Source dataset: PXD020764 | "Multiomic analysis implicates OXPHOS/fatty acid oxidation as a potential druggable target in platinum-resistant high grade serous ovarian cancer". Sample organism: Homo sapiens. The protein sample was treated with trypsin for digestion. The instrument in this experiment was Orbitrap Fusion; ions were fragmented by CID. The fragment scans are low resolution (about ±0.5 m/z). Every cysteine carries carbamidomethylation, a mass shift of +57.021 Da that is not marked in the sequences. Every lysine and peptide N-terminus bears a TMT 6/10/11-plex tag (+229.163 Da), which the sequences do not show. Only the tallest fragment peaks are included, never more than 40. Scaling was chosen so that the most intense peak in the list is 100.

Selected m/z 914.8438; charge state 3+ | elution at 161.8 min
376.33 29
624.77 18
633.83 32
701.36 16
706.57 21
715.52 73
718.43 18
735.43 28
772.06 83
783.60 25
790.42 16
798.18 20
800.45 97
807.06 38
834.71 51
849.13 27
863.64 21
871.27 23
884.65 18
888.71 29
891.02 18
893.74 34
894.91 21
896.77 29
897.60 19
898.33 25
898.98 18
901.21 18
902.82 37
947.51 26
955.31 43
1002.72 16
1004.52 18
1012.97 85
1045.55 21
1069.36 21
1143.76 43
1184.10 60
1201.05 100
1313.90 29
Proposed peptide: FRENLIYTYIGPVLVSVNPYR [very high]
Mods: only the fixed ones | Mass error: -0.4 ppm | Intensity explained: 50% | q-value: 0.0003 | Stretches of unproven order: R2-I6, Y7-T8, S16-R21
Annotation:
376.33 29 unassigned
624.77 18 unassigned
633.83 32 b8++
701.36 16 unassigned
706.57 21 unassigned
715.52 73 b9++
718.43 18 y6-NH3
735.43 28 y6
772.06 83 b10++
783.60 25 unassigned
790.42 16 unassigned
798.18 20 unassigned
800.45 97 b11++
807.06 38 unassigned
834.71 51 y7
849.13 27 b12++
863.64 21 unassigned
871.27 23 y15++
884.65 18 unassigned
888.71 29 unassigned
891.02 18 unassigned
893.74 34 unassigned
894.91 21 unassigned
896.77 29 unassigned
897.60 19 unassigned
898.33 25 unassigned
898.98 18 b13++
901.21 18 unassigned
902.82 37 unassigned
947.51 26 y8
955.31 43 b14++
1002.72 16 b6
1004.52 18 b15++
1012.97 85 unassigned
1045.55 21 unassigned
1069.36 21 unassigned
1143.76 43 y10
1184.10 60 y20++
1201.05 100 unassigned
1313.90 29 y12